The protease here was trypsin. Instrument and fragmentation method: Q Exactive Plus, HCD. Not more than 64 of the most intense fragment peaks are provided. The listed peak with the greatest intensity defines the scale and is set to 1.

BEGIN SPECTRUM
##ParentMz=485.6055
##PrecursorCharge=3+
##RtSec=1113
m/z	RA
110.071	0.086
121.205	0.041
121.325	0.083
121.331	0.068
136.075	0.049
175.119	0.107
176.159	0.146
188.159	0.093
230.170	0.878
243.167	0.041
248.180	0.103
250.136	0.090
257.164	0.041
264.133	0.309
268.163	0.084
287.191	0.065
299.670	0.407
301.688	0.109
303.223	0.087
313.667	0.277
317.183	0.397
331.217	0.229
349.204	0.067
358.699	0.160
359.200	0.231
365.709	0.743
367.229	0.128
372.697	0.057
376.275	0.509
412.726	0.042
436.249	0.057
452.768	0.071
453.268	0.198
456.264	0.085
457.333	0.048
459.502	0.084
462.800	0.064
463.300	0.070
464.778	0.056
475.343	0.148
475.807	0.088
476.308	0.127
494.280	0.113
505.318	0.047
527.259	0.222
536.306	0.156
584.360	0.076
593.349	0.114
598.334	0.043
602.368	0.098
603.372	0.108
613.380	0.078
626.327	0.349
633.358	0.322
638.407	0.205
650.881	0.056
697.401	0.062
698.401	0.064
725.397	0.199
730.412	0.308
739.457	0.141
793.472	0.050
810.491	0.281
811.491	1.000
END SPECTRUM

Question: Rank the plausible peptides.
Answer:
* (+229.16)-HC(+57.02)VVPPC(+57.02)K(+229.16) [0.99]

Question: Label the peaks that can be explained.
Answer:
| m/z | ion |
|---|---|
| 110.071 | imm(H) |
| 230.170 | cleaved tag |
| 264.133 | b2^2 |
| 313.667 | b3^2 |
| 317.183 | y3^2 |
| 365.709 | y4^2 |
| 367.229 | b1 |
| 376.275 | y1 |
| 456.264 | y6-NH3^2 |
| 464.778 | y6^2 |
| 527.259 | b2 |
| 536.306 | y2 |
| 598.334 | a3 |
| 626.327 | b3 |
| 633.358 | y3 |
| 697.401 | a4 |
| 725.397 | b4 |
| 730.412 | y4 |

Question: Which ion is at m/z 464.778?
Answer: For m/z 464.778, the assignment is y6^2: the last 6 residues (VVPPCK), charge 2+.